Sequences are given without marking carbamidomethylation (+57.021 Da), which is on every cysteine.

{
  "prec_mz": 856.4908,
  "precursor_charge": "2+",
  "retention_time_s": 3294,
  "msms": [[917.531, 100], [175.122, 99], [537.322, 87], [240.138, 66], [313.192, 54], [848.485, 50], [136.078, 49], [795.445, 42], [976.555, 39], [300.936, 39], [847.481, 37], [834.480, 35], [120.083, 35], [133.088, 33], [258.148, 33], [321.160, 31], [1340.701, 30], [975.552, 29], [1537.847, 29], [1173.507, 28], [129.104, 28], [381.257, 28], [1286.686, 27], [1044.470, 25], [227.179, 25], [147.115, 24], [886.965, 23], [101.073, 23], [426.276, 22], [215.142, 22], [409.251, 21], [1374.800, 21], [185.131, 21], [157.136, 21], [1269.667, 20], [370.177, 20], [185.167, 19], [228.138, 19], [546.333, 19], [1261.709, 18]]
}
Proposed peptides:
- (-17.03)-QLAITERPGLQALYR - fairly high, 90%
Modifications: cyclisation to pyroglutamate on the N-terminus
Formula: C77H126N22O22
Monoisotopic mass: 1710.9417 Da
Precursor mass error: +14.8 ppm
Cleavages seen: 6 of 14
From protein: Single-stranded-DNA-specific exonuclease RecJ (recJ, A0A291KE20)
Species: Brochothrix thermosphacta
Observed mass: 1710.967 Da
Fragment annotation:
175.122,y1 +R
917.531,y8
537.322,y9++ +R
409.251,b4
795.445,b7 +TER
1261.709,b12
1374.800,b13 +L
1537.847,b14 +Y
321.160,y2-NH3
1286.686,y11-NH3
381.257,a4
847.481,prec-H2O++
215.142,internal IT
101.073,imm Q
136.078,imm Y
Apparently also in the isolation window: IAQLIEGMSIAYDCK, 2+, precursor 856.44. Ions: y1 147.115, b2 185.131, b3 313.192, b4 426.276, y9 1044.470, y10 1173.507

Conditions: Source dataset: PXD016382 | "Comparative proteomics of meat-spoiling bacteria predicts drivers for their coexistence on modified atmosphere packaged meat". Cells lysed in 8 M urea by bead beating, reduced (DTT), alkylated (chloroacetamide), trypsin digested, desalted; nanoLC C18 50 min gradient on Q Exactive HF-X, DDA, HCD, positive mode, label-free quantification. Sample details: material: bacterial cells; medium: meat simulation medium; time: exponential growth phase. The digesting enzyme was trypsin. Acquired on Q Exactive HF-X with HCD.